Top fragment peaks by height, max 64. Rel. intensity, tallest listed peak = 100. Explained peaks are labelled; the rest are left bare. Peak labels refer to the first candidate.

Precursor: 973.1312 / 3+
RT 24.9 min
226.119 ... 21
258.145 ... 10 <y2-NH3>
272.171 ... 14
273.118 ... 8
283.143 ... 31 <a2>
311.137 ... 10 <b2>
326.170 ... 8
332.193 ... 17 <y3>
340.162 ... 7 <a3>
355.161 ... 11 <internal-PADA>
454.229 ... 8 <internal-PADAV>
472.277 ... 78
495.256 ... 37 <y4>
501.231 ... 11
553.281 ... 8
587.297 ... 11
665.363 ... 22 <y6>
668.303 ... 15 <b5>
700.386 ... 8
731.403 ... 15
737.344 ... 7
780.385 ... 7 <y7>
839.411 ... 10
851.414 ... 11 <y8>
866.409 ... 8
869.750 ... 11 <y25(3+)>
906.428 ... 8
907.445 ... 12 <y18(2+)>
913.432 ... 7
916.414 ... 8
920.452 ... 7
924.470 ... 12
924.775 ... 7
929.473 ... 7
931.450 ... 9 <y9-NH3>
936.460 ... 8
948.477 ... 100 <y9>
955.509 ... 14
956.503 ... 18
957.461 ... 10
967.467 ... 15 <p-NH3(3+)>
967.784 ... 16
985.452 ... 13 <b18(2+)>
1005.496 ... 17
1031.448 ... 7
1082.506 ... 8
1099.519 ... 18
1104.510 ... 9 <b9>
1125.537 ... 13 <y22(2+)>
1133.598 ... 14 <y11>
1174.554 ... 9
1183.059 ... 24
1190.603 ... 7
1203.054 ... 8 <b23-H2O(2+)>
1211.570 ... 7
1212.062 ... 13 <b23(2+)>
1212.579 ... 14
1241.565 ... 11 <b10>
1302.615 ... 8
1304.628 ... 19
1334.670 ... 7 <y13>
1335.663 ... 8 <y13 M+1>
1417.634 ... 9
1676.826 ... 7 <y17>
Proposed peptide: FYGK(cm)NSSYVHGGLDSNGKPADAVYGQK
Probability correct: 35%
Lower-ranked matches: anything else [65%]
Measured neutral mass: 2916.372 Da

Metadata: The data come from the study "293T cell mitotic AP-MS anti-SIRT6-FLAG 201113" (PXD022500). Organism: Homo sapiens. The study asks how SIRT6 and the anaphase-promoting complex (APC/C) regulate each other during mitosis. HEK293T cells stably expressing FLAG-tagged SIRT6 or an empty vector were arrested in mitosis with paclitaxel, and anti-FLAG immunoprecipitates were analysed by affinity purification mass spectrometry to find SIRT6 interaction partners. The sample: strain: HEK293T; material: cells; treatment: paclitaxel (mitotic arrest); time: mitosis; medium: DMEM with 10% fetal bovine serum; extract: anti-FLAG immunoprecipitation, in-gel digest. Protein cleavage by trypsin. The spectra come from Q Exactive HF, and fragmentation was by HCD.